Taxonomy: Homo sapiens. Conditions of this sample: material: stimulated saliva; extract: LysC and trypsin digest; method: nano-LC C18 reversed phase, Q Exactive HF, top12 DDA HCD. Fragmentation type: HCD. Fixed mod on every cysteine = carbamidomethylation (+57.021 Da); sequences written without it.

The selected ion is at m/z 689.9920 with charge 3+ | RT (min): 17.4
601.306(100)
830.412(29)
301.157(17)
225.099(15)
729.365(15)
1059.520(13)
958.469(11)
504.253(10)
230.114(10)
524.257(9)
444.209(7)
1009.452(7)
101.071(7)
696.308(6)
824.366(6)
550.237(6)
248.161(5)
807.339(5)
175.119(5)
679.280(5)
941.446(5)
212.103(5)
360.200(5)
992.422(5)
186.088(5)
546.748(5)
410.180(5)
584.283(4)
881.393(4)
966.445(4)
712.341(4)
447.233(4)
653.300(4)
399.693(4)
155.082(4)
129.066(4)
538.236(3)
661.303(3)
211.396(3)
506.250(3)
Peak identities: y1 (175.119), y3 (360.200), y4 (447.233), y5 (504.253), y6 (601.306), y6 2+ (301.157), y7 (729.365), y8 (830.412), y9 (958.469), y10 (1059.520), b2 (225.099), b5 (410.180), b7 (696.308), b8 (824.366), b9 (881.393), b10 (1009.452), y6-NH3 (584.283), y7-NH3 (712.341), y9-NH3 (941.446), b6-NH3 (550.237), b7-NH3 (679.280), b8-NH3 (807.339), b10-NH3 (992.422), b11-H2O 2+ (546.748), b13-H2O 2+ (661.303), int GA (129.066), int PG (155.082), int QG (186.088), int QT-H2O (212.103), int QT (230.114), immonium Q (101.071)
Likeliest peptide: SHGGAR[Deamidated]EQGQTQTQPGSGQR
Confidence: firm
Also possible: none found
Mods: citrullination on R6; Molecular formula: C80H130N32O33; Matched intensity: 88%; Protein: Cornulin (CRNN, Q9UBG3); Protein positions: 367-386; Species: Homo sapiens; Precursor neutral mass: 2066.954 Da; Order not fixed by the main ion series: S1-H2, G3-A5, R6-E7, G18-Q19